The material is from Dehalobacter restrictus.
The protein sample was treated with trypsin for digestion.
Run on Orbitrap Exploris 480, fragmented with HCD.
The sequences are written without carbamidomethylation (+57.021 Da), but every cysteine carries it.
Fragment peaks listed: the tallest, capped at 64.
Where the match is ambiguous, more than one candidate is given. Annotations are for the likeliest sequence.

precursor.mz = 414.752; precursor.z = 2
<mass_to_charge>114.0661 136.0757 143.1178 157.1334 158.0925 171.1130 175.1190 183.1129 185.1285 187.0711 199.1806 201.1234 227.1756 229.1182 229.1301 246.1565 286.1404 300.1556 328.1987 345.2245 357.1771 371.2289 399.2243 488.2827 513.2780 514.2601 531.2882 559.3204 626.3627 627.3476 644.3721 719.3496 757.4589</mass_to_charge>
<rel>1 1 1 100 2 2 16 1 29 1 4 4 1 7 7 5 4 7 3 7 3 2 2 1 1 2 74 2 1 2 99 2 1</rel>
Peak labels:
175.1190,y1
246.1565,y2
345.2245,y3
531.2882,y5
644.3721,y6
757.4589,y7
185.1285,b2
158.0925,y1-NH3
229.1301,y2-NH3
328.1987,y3-NH3
513.2780,y5-H2O
514.2601,y5-NH3
626.3627,y6-H2O
627.3476,y6-NH3
157.1334,a2
143.1178,int(AV-CO)
171.1130,int(AV)
187.0711,int(DA)
199.1806,int(II-CO)
201.1234,int(ID-CO)
227.1756,int(II)
229.1182,int(ID)
286.1404,int(DAV)
300.1556,int(IDA)
357.1771,int(DAVA)
399.2243,int(IDAV)
Leading candidate: AIIDAVAR - high
PTMs: none
Chemical formula: C36H65N11O11
Calculated mass: 827.4865 Da
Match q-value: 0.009
Protein: FCD domain-containing protein (GQ588_01130, A0A857DFT6)
Residues: 186-193
Protein's organism: Dehalobacter restrictus
Order taken from the database: D4-A5